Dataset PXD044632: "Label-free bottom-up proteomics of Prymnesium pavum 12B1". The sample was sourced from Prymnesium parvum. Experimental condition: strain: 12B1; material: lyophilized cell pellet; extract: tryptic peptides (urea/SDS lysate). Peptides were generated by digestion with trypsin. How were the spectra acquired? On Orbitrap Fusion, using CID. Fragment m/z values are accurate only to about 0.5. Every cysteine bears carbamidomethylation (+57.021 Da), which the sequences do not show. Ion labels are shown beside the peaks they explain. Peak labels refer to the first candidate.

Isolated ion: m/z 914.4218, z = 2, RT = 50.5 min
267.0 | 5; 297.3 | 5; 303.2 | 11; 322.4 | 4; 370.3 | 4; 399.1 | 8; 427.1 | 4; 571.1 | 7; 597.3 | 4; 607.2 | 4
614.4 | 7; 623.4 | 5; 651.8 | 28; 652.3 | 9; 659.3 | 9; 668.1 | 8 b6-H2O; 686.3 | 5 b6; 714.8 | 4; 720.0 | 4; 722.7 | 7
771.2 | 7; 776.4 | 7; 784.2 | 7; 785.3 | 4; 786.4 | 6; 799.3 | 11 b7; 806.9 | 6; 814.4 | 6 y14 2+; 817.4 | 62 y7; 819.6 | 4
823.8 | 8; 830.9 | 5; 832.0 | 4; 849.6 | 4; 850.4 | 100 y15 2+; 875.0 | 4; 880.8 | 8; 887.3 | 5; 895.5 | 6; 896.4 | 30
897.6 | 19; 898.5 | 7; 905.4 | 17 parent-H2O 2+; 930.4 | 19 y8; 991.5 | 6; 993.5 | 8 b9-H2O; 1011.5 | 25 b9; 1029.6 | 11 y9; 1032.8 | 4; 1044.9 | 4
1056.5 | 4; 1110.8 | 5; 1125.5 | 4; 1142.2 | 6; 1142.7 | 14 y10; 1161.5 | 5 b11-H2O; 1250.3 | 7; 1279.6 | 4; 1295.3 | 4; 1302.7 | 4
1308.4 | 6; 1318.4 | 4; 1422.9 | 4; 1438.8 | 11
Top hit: EATSCHLVIPAQECGR
Confidence: 99%
Modified residues: only the fixed ones
Elemental formula: C74H122N24O26S2
Calculated monoisotopic mass: 1826.8404 Da
Precursor mass error: -6.2 ppm
Explained intensity: 46%
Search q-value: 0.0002
From protein: Rab GDP dissociation inhibitor (AB1Y20_003888, A0AB34J913)
Position in protein: 365-380
Organism: Prymnesium parvum
Observed mass: 1826.829 Da
Order not fixed by the main ion series: T3-H6, P10-R16